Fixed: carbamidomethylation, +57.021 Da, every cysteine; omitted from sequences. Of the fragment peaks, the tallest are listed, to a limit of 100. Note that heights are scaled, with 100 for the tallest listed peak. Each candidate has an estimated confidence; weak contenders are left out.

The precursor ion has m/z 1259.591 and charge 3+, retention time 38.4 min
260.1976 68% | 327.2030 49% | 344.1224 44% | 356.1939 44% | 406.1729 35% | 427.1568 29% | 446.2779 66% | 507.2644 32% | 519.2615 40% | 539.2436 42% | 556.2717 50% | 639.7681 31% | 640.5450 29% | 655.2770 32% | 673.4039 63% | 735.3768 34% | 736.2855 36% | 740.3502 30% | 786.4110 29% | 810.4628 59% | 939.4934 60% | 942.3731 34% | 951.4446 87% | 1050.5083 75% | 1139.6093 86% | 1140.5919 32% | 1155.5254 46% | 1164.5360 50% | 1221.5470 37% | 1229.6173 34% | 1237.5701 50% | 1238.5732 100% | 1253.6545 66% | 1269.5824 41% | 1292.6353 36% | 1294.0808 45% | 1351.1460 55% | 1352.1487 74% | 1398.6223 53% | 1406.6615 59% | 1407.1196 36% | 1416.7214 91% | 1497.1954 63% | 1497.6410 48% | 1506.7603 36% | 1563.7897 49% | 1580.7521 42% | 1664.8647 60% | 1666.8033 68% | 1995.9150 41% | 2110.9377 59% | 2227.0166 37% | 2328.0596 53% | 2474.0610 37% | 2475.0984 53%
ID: VINNDTQYQNIFTDDTNNSYYNSLEHNLWIK (confidence 0.90)
Calculated monoisotopic mass: 3775.7390 Da; Bonds covered: 13 of 30; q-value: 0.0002; Observed mass: 3775.751 Da
Identified fragments: y2 260.20, b3 327.20, internal-NND 344.12, internal-QNI 356.19, internal-YQN 406.17, y3 446.28, b5-NH3 539.24, b5 556.27, y5 673.40, y6 810.46, y7 939.49, y9 1139.61, y19-NH3²⁺ 1155.53, y20²⁺ 1237.57, y10 1253.65, y22²⁺ 1351.15, y23-NH3²⁺ 1406.66, y11 1416.72, b18 2110.94
Probable second peptide in the scan: SYCNDQSTGTLEIVSEDLSCLK (2+, m/z 1260.07): y8 951.44, y9 1050.51, y11 1292.64, y14 1563.79

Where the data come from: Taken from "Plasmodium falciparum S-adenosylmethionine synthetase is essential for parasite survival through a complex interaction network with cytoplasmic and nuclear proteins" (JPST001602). Sample conditions: organism: Plasmodium falciparum; strain: NF54; extract: streptavidin pull-down of biotinylated proteins; method: nanoLC-MS/MS Orbitrap Exploris 480 DDA positive mode. The proteins underwent trypsin digestion. Peptides were fragmented with HCD.